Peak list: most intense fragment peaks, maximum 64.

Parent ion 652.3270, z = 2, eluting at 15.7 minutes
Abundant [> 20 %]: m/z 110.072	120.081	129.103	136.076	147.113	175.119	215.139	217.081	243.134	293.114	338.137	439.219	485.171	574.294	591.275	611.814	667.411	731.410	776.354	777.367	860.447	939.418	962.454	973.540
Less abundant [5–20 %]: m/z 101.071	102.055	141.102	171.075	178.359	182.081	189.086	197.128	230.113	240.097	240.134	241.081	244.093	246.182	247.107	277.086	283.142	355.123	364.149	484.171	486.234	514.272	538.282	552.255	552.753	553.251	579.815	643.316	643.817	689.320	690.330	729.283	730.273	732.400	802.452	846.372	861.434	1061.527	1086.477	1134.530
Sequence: ELVGQSVSEAER
Chance of being right: 99%
Close rivals: none in contention
Chemical formula: C53H90N16O22; Monoisotopic mass: 1302.6416 Da; Backbone bonds with an ion: 5 of 11; Protein's organism: Vibrio cholerae
Interpreted peaks:
101.071 imm Q
102.055 a1
175.119 y1
215.139 a2
243.134 b2
486.234 y4-18
591.275 y5
643.316 precursor-18^2+
643.817 precursor-17^2+
777.367 y7
962.454 y9
1061.527 y10

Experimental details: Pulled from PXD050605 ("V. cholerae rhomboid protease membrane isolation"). The sample analysed here came from Vibrio cholerae O1 biovar El Tor str. N16961. Experimental condition: strain: N16961; material: membrane fraction; fraction: gel band 10. Proteins were proteolysed with trypsin. Source instrument: Orbitrap Fusion Lumos.